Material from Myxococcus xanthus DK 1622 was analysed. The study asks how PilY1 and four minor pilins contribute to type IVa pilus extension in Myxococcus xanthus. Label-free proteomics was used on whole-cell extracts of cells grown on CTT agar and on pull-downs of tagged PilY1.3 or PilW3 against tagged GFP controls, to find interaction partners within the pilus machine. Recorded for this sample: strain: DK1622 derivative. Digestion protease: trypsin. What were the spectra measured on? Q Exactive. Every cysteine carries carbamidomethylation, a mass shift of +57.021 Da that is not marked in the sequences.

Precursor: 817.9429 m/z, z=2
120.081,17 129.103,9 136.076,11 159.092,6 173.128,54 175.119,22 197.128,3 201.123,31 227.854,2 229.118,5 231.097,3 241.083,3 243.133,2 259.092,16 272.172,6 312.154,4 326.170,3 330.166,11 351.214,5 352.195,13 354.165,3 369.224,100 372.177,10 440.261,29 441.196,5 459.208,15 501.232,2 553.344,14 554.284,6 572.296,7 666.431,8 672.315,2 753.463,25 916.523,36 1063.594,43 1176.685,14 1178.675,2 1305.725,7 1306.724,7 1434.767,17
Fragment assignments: 175.119 [y1]; 272.172 [y2]; 369.224 [y3]; 440.261 [y4]; 553.344 [y5]; 666.431 [y6]; 753.463 [y7]; 916.523 [y8]; 1063.594 [y9]; 1176.685 [y10]; 1305.725 [y11]; 1434.767 [y12]; 201.123 [b2]; 330.166 [b3]; 459.208 [b4]; 572.296 [b5]; 351.214 [y3-H2O]; 352.195 [y3-NH3]; 312.154 [b3-H2O]; 441.196 [b4-H2O]; 554.284 [b5-H2O]; 173.128 [a2]; 229.118 [internal VE]; 231.097 [internal EE-CO]; 241.083 [internal EE-H2O]; 243.133 [internal EL]; 259.092 [internal EE]; 354.165 [internal EEL-H2O]; 372.177 [internal EEL]; 120.081 [imm. F]; 136.076 [imm. Y]; 1306.724 [y11 13C]
Shortlist:
1. TVEELFYSLLAPPR | 0.99
Modifications: none
Elemental formula: C77H119N17O22
Share of listed intensity explained: 95%
Cleavages seen: 12 of 13
Protein match: 2-oxoisovalerate dehydrogenase complex, E1 component, beta subunit (MXAN_4565, Q1D3P0)
Protein's organism: Myxococcus xanthus
Residues whose order the peaks leave open: T1-V2